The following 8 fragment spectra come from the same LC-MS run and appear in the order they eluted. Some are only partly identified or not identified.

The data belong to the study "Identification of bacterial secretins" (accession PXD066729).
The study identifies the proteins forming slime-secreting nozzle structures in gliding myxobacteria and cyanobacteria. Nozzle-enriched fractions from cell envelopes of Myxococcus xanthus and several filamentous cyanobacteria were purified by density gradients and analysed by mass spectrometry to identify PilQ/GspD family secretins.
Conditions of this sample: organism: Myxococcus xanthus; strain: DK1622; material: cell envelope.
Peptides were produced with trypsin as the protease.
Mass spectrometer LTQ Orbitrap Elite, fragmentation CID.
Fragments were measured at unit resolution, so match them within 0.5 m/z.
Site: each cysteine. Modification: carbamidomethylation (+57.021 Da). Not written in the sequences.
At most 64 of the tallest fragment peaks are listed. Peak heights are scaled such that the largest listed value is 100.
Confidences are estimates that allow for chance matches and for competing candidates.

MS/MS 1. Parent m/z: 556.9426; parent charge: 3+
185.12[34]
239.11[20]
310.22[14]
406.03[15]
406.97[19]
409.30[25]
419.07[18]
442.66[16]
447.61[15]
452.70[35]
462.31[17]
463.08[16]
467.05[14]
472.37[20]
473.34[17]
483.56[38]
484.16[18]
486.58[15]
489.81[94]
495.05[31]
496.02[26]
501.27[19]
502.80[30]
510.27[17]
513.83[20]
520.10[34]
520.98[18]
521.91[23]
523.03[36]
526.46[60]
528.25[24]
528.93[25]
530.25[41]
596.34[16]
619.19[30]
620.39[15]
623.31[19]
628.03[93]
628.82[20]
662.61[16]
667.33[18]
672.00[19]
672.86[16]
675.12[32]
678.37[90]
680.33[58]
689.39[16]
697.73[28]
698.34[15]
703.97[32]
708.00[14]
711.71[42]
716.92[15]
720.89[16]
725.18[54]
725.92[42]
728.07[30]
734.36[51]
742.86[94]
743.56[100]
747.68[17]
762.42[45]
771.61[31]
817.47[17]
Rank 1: AIETHATQHGM[Dioxidation]SVVR, probability 85%
Formula: C68H113N23O24S
Residues the ladder does not order: A1-I2, H5-Q8, G10-V13, V14-R15
Fragment assignments:
185.12[34] <b2>
239.11[20] <none>
310.22[14] <none>
406.03[15] <none>
406.97[19] <none>
409.30[25] <y7 2+>
419.07[18] <none>
442.66[16] <none>
447.61[15] <none>
452.70[35] <y12 3+>
462.31[17] <none>
463.08[16] <none>
467.05[14] <none>
472.37[20] <none>
473.34[17] <none>
483.56[38] <none>
484.16[18] <none>
486.58[15] <none>
489.81[94] <none>
495.05[31] <b9 2+>
496.02[26] <none>
501.27[19] <none>
502.80[30] <none>
510.27[17] <none>
513.83[20] <none>
520.10[34] <none>
520.98[18] <none>
521.91[23] <none>
523.03[36] <none>
526.46[60] <none>
528.25[24] <none>
528.93[25] <none>
530.25[41] <none>
596.34[16] <none>
619.19[30] <none>
620.39[15] <none>
623.31[19] <y5 or b6>
628.03[93] <y11 2+>
628.82[20] <none>
662.61[16] <none>
667.33[18] <none>
672.00[19] <none>
672.86[16] <none>
675.12[32] <none>
678.37[90] <y12 2+>
680.33[58] <y6>
689.39[16] <none>
697.73[28] <none>
698.34[15] <b13 2+>
703.97[32] <none>
708.00[14] <none>
711.71[42] <none>
716.92[15] <none>
720.89[16] <none>
725.18[54] <none>
725.92[42] <none>
728.07[30] <none>
734.36[51] <none>
742.86[94] <y13 2+>
743.56[100] <none>
747.68[17] <none>
762.42[45] <none>
771.61[31] <none>
817.47[17] <y7>

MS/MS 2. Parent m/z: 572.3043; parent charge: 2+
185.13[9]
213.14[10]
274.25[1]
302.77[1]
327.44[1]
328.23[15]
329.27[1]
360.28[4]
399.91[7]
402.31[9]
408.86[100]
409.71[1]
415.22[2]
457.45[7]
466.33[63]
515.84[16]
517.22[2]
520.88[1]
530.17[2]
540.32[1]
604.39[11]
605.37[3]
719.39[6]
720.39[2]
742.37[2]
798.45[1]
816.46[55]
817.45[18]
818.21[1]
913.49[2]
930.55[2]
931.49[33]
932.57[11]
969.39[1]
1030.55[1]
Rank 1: IVN[Deamidated]PDSDKVR, probability 99%
Formula: C48H82N14O18
Residues the ladder does not order: V9-R10
Fragment assignments:
185.13[9] <a2>
213.14[10] <b2>
274.25[1] <y2>
302.77[1] <none>
327.44[1] <none>
328.23[15] <b3>
329.27[1] <none>
360.28[4] <y6 2+>
399.91[7] <y7-H2O 2+>
402.31[9] <y3>
408.86[100] <y7 2+>
409.71[1] <none>
415.22[2] <none>
457.45[7] <y8-H2O 2+>
466.33[63] <y8 2+>
515.84[16] <y9 2+>
517.22[2] <y4>
520.88[1] <none>
530.17[2] <none>
540.32[1] <b5>
604.39[11] <y5>
605.37[3] <y5 13C>
719.39[6] <y6>
720.39[2] <y6 13C>
742.37[2] <b7>
798.45[1] <y7-H2O>
816.46[55] <y7>
817.45[18] <y7 13C>
818.21[1] <none>
913.49[2] <y8-H2O>
930.55[2] <none>
931.49[33] <y8>
932.57[11] <y8 13C>
969.39[1] <none>
1030.55[1] <none>

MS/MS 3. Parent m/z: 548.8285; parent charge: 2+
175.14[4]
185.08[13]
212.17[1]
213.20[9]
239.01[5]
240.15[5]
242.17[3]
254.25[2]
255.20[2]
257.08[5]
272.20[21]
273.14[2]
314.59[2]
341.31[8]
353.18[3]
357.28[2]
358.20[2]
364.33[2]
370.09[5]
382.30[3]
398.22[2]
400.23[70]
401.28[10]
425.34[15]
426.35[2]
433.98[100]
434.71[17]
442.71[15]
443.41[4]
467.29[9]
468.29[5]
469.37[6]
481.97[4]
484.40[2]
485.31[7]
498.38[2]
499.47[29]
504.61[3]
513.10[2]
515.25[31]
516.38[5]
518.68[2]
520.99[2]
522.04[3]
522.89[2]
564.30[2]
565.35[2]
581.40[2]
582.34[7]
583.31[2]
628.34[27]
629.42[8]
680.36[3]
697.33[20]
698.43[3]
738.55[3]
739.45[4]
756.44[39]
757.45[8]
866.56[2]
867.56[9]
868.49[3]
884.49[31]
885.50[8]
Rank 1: VIQQLDKPR, probability 99%
Formula: C48H85N15O14
Residues the ladder does not order: none
Fragment assignments:
175.14[4] <y1>
185.08[13] <a2>
212.17[1] <none>
213.20[9] <b2>
239.01[5] <none>
240.15[5] <none>
242.17[3] <none>
254.25[2] <y2-H2O>
255.20[2] <none>
257.08[5] <none>
272.20[21] <y2>
273.14[2] <none>
314.59[2] <none>
341.31[8] <b3>
353.18[3] <none>
357.28[2] <none>
358.20[2] <none>
364.33[2] <none>
370.09[5] <none>
382.30[3] <y3-H2O>
398.22[2] <none>
400.23[70] <y3>
401.28[10] <y3 13C>
425.34[15] <none>
426.35[2] <none>
433.98[100] <y7-H2O 2+>
434.71[17] <none>
442.71[15] <y7 2+>
443.41[4] <none>
467.29[9] <none>
468.29[5] <none>
469.37[6] <b4>
481.97[4] <none>
484.40[2] <none>
485.31[7] <none>
498.38[2] <none>
499.47[29] <y8 2+>
504.61[3] <none>
513.10[2] <none>
515.25[31] <y4>
516.38[5] <y4 13C>
518.68[2] <none>
520.99[2] <none>
522.04[3] <none>
522.89[2] <none>
564.30[2] <b5-H2O>
565.35[2] <none>
581.40[2] <none>
582.34[7] <b5>
583.31[2] <b5 13C>
628.34[27] <y5>
629.42[8] <y5 13C>
680.36[3] <b6-NH3>
697.33[20] <b6>
698.43[3] <b6 13C>
738.55[3] <none>
739.45[4] <y6-NH3>
756.44[39] <y6>
757.45[8] <y6 13C>
866.56[2] <none>
867.56[9] <y7-NH3>
868.49[3] <y7-NH3 13C>
884.49[31] <y7>
885.50[8] <y7 13C>

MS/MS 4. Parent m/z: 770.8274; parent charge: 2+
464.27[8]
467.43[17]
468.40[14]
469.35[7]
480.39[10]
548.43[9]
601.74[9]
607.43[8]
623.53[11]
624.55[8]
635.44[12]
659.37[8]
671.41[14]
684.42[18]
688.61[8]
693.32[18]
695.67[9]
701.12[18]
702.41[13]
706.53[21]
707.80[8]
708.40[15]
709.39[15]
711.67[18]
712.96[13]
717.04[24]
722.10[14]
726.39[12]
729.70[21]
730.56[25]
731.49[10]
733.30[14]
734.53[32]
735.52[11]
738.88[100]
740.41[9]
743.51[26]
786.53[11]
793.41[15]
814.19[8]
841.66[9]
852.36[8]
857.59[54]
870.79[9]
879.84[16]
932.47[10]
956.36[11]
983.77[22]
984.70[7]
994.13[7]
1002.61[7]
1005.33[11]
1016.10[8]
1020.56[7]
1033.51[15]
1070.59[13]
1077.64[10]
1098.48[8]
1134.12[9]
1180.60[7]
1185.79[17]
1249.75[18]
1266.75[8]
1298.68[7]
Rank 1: M[Dioxidation]KDGGYSVYM[Oxidation]EGR, probability 80%
Fragment assignments:
464.27[8] <b4>
467.43[17] <none>
468.40[14] <none>
469.35[7] <none>
480.39[10] <none>
548.43[9] <none>
601.74[9] <none>
607.43[8] <none>
623.53[11] <none>
624.55[8] <none>
635.44[12] <none>
659.37[8] <none>
671.41[14] <y5>
684.42[18] <b6>
688.61[8] <none>
693.32[18] <none>
695.67[9] <none>
701.12[18] <none>
702.41[13] <none>
706.53[21] <none>
707.80[8] <none>
708.40[15] <none>
709.39[15] <none>
711.67[18] <none>
712.96[13] <none>
717.04[24] <none>
722.10[14] <none>
726.39[12] <none>
729.70[21] <none>
730.56[25] <none>
731.49[10] <none>
733.30[14] <none>
734.53[32] <none>
735.52[11] <none>
738.88[100] <none>
740.41[9] <none>
743.51[26] <none>
786.53[11] <none>
793.41[15] <none>
814.19[8] <none>
841.66[9] <none>
852.36[8] <none>
857.59[54] <y7>
870.79[9] <none>
879.84[16] <none>
932.47[10] <none>
956.36[11] <none>
983.77[22] <none>
984.70[7] <none>
994.13[7] <none>
1002.61[7] <y8-H2O>
1005.33[11] <none>
1016.10[8] <none>
1020.56[7] <y8>
1033.51[15] <b9>
1070.59[13] <none>
1077.64[10] <y9>
1098.48[8] <none>
1134.12[9] <none>
1180.60[7] <b10>
1185.79[17] <none>
1249.75[18] <y11>
1266.75[8] <none>
1298.68[7] <none>

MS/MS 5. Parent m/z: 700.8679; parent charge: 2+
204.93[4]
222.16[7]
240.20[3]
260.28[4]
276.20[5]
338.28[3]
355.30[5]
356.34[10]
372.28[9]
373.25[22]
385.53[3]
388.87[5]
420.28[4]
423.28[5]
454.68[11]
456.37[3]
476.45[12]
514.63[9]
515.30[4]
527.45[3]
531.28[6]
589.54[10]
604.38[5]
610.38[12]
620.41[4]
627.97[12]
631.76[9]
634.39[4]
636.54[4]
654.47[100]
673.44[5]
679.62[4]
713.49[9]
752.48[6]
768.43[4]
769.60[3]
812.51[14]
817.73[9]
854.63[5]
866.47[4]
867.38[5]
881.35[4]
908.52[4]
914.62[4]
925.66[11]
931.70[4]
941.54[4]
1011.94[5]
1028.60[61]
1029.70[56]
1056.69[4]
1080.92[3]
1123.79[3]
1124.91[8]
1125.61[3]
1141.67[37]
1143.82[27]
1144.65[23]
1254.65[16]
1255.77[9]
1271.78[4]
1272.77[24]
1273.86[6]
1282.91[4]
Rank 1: KQ[Deamidated]DPNEVISEIK, probability 95%
Formula: C60H101N15O23
Residues the ladder does not order: S9-E10
Fragment assignments:
204.93[4] <none>
222.16[7] <none>
240.20[3] <b2-H2O>
260.28[4] <y2>
276.20[5] <none>
338.28[3] <none>
355.30[5] <b3-H2O>
356.34[10] <b3-NH3>
372.28[9] <y3-NH3>
373.25[22] <b3>
385.53[3] <none>
388.87[5] <none>
420.28[4] <none>
423.28[5] <none>
454.68[11] <none>
456.37[3] <none>
476.45[12] <y4>
514.63[9] <none>
515.30[4] <none>
527.45[3] <none>
531.28[6] <none>
589.54[10] <y5>
604.38[5] <none>
610.38[12] <none>
620.41[4] <none>
627.97[12] <b11 2+ or y11-H2O 2+>
631.76[9] <none>
634.39[4] <none>
636.54[4] <none>
654.47[100] <none>
673.44[5] <none>
679.62[4] <none>
713.49[9] <b6>
752.48[6] <none>
768.43[4] <none>
769.60[3] <none>
812.51[14] <b7>
817.73[9] <y7>
854.63[5] <none>
866.47[4] <none>
867.38[5] <none>
881.35[4] <none>
908.52[4] <b8-NH3>
914.62[4] <y8-NH3>
925.66[11] <b8>
931.70[4] <y8>
941.54[4] <none>
1011.94[5] <none>
1028.60[61] <y9>
1029.70[56] <none>
1056.69[4] <none>
1080.92[3] <none>
1123.79[3] <b10-H2O>
1124.91[8] <none>
1125.61[3] <none>
1141.67[37] <b10>
1143.82[27] <y10>
1144.65[23] <y10 13C>
1254.65[16] <b11>
1255.77[9] <none>
1271.78[4] <none>
1272.77[24] <y11>
1273.86[6] <y11 13C>
1282.91[4] <none>

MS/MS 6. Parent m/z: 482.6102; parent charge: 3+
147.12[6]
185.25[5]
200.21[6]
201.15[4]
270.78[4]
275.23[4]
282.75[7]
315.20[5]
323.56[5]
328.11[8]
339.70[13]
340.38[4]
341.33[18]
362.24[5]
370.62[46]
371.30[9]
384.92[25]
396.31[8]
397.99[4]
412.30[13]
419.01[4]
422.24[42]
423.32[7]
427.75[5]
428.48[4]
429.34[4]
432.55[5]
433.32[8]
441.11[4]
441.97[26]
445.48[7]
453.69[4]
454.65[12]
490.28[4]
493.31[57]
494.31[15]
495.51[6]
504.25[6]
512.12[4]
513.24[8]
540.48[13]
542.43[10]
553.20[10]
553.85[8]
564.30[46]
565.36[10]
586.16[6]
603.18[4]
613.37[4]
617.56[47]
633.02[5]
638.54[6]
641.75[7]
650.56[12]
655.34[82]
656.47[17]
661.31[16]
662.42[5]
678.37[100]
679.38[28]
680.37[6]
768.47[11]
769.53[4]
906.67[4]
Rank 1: KLVAQN[Deamidated]LNAAFQK, probability 98%
Formula: C65H108N18O19
Residues the ladder does not order: K1-V3
Fragment assignments:
147.12[6] <y1>
185.25[5] <none>
200.21[6] <none>
201.15[4] <none>
270.78[4] <none>
275.23[4] <y2>
282.75[7] <none>
315.20[5] <none>
323.56[5] <none>
328.11[8] <b6 2+>
339.70[13] <y6 2+>
340.38[4] <none>
341.33[18] <b3>
362.24[5] <none>
370.62[46] <none>
371.30[9] <none>
384.92[25] <b7 2+>
396.31[8] <y7 2+>
397.99[4] <none>
412.30[13] <b4>
419.01[4] <none>
422.24[42] <y3>
423.32[7] <y3 13C>
427.75[5] <none>
428.48[4] <none>
429.34[4] <none>
432.55[5] <none>
433.32[8] <none>
441.11[4] <none>
441.97[26] <b8 2+>
445.48[7] <none>
453.69[4] <y8 2+>
454.65[12] <none>
490.28[4] <none>
493.31[57] <y4>
494.31[15] <y4 13C>
495.51[6] <none>
504.25[6] <none>
512.12[4] <none>
513.24[8] <none>
540.48[13] <b5>
542.43[10] <none>
553.20[10] <y10 2+>
553.85[8] <none>
564.30[46] <y5>
565.36[10] <y5 13C>
586.16[6] <none>
603.18[4] <none>
613.37[4] <none>
617.56[47] <none>
633.02[5] <none>
638.54[6] <none>
641.75[7] <none>
650.56[12] <b12 2+>
655.34[82] <b6>
656.47[17] <b6 13C>
661.31[16] <y6-NH3>
662.42[5] <y6-NH3 13C>
678.37[100] <y6>
679.38[28] <y6 13C>
680.37[6] <none>
768.47[11] <b7>
769.53[4] <b7 13C>
906.67[4] <none>

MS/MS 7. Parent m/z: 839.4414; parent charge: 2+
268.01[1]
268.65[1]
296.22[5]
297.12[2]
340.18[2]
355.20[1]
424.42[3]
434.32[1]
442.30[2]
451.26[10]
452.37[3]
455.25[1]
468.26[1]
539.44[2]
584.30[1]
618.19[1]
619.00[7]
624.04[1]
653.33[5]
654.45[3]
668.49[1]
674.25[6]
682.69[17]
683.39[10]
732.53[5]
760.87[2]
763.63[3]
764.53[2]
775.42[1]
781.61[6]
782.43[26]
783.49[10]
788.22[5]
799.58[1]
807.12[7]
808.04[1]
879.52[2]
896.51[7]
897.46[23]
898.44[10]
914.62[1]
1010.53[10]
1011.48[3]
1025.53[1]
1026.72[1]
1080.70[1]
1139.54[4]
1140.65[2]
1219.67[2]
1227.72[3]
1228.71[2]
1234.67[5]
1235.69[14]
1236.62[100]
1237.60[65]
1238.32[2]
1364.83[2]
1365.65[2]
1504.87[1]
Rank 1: LTVKPQ[Deamidated]IN[Deamidated]ESDYIR, probability 99%
Formula: C74H120N18O26
Residues the ladder does not order: L1-T2, S10-D11, Y12-R14
Fragment assignments:
268.01[1] <none>
268.65[1] <none>
296.22[5] <b3-H2O>
297.12[2] <none>
340.18[2] <none>
355.20[1] <none>
424.42[3] <b4-H2O>
434.32[1] <none>
442.30[2] <b4>
451.26[10] <y3>
452.37[3] <y3 13C>
455.25[1] <none>
468.26[1] <none>
539.44[2] <b5>
584.30[1] <none>
618.19[1] <none>
619.00[7] <y10 2+>
624.04[1] <none>
653.33[5] <y5>
654.45[3] <y5 13C>
668.49[1] <none>
674.25[6] <none>
682.69[17] <y11 2+>
683.39[10] <none>
732.53[5] <y12 2+>
760.87[2] <none>
763.63[3] <b7-H2O>
764.53[2] <none>
775.42[1] <none>
781.61[6] <b7>
782.43[26] <y6>
783.49[10] <y6 13C>
788.22[5] <none>
799.58[1] <none>
807.12[7] <none>
808.04[1] <none>
879.52[2] <none>
896.51[7] <b8>
897.46[23] <y7>
898.44[10] <y7 13C>
914.62[1] <none>
1010.53[10] <y8>
1011.48[3] <y8 13C>
1025.53[1] <none>
1026.72[1] <none>
1080.70[1] <none>
1139.54[4] <y9>
1140.65[2] <y9 13C>
1219.67[2] <y10-NH3>
1227.72[3] <b11>
1228.71[2] <b11 13C>
1234.67[5] <none>
1235.69[14] <none>
1236.62[100] <y10>
1237.60[65] <y10 13C>
1238.32[2] <none>
1364.83[2] <y11>
1365.65[2] <y11 13C>
1504.87[1] <none>

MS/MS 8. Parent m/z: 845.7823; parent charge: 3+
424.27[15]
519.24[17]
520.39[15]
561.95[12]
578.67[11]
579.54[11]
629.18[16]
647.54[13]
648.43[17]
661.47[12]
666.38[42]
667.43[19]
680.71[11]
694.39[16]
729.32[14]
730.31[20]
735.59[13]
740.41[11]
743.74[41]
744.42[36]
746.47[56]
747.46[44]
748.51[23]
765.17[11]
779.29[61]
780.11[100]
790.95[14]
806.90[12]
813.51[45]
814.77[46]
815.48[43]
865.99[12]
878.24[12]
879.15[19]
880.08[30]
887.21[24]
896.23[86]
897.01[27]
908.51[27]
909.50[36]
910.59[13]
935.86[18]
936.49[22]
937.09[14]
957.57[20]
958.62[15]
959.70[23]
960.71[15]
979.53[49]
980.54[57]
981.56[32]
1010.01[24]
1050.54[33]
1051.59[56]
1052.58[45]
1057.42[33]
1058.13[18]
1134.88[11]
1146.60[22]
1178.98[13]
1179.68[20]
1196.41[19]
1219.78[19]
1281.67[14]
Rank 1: VPARPPGAPGGPTTTQAAELFSGEVK, probability 99%
Formula: C112H179N31O36
Residues the ladder does not order: V1-A3, G7-A8, P9-G11, P12-T13, T15-Q16, S22-K26
Fragment assignments:
424.27[15] <b4>
519.24[17] <y5>
520.39[15] <none>
561.95[12] <none>
578.67[11] <b13 2+>
579.54[11] <none>
629.18[16] <b14 2+>
647.54[13] <none>
648.43[17] <none>
661.47[12] <none>
666.38[42] <y6>
667.43[19] <y6 13C>
680.71[11] <none>
694.39[16] <none>
729.32[14] <none>
730.31[20] <none>
735.59[13] <none>
740.41[11] <none>
743.74[41] <b16 2+>
744.42[36] <none>
746.47[56] <b8>
747.46[44] <none>
748.51[23] <none>
765.17[11] <none>
779.29[61] <b17 2+ or y7>
780.11[100] <none>
790.95[14] <none>
806.90[12] <none>
813.51[45] <none>
814.77[46] <b18 2+>
815.48[43] <none>
865.99[12] <none>
878.24[12] <none>
879.15[19] <b19 2+>
880.08[30] <none>
887.21[24] <none>
896.23[86] <none>
897.01[27] <none>
908.51[27] <y8>
909.50[36] <none>
910.59[13] <none>
935.86[18] <b20 2+>
936.49[22] <none>
937.09[14] <none>
957.57[20] <b11>
958.62[15] <b11 13C>
959.70[23] <y20 2+>
960.71[15] <none>
979.53[49] <y9>
980.54[57] <none>
981.56[32] <none>
1010.01[24] <none>
1050.54[33] <y10>
1051.59[56] <none>
1052.58[45] <none>
1057.42[33] <none>
1058.13[18] <none>
1134.88[11] <y23 2+>
1146.60[22] <none>
1178.98[13] <none>
1179.68[20] <none>
1196.41[19] <none>
1219.78[19] <none>
1281.67[14] <none>